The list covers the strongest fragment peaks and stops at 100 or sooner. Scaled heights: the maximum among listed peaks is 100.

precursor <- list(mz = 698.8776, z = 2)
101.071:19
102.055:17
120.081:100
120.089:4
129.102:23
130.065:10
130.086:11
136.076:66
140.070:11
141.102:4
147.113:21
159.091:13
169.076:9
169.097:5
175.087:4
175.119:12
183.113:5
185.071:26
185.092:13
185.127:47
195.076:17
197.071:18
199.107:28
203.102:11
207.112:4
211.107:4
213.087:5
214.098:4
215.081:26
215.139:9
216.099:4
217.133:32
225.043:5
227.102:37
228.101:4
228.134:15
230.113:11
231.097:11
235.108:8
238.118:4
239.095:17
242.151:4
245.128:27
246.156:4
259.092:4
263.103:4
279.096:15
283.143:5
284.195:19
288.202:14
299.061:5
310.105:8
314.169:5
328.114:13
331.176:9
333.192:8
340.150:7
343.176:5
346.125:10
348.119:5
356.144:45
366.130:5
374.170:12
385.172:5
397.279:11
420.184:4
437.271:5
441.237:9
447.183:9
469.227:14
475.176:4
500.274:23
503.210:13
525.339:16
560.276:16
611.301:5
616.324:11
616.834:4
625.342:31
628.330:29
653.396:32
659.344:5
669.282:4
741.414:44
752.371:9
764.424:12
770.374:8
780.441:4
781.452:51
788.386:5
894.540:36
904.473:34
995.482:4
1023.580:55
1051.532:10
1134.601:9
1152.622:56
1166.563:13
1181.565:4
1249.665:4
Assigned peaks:
  101.07 Imm-Q
  102.06 Imm-E
  120.08 Imm-F
  185.13 y1
  217.13 a2
  245.13 b2
  284.20 y2
  356.14 int PEE
  374.17 b3
  397.28 y3
  469.23 int PEEI
  503.21 b4
  525.34 y4
  616.83 y10-NH3²⁺
  625.34 y10²⁺
  653.40 y5
  764.42 y6-NH3
  781.45 y6
  894.54 y7
  1023.58 y8
  1152.62 y9
  1249.67 y10
Shortlist: {"FPEEIQQQIVR[Label:13C(6)15N(4)]": "99%"}
Molecular formula: C56[13C]6H99N13[15N]4O19 | Theoretical neutral mass: 1395.7386 Da | Precursor mass error: +1.5 ppm | Explained intensity: 43% | Cleavages seen: 10 of 10 | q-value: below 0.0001 | Source protein: AP-3 complex subunit sigma-2 (AP3S2, P59780) | Position in protein: 23-33 | Organism: Homo sapiens | Neutral mass: 1395.741 Da | Order taken from the database: none

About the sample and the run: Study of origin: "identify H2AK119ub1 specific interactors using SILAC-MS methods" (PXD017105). Sample organism: Homo sapiens. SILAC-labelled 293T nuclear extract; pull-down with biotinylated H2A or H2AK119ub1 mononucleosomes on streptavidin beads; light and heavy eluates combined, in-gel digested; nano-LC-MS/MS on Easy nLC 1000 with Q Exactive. Experimental condition: strain: HEK293T; material: nuclear extract pull-down; extract: mononucleosome pull-down, in-gel digest; bait: H2AK119ub1 mononucleosome and unmodified H2A mononucleosome mixed. Digested with trypsin. Instrument: Q Exactive (fragmentation by HCD).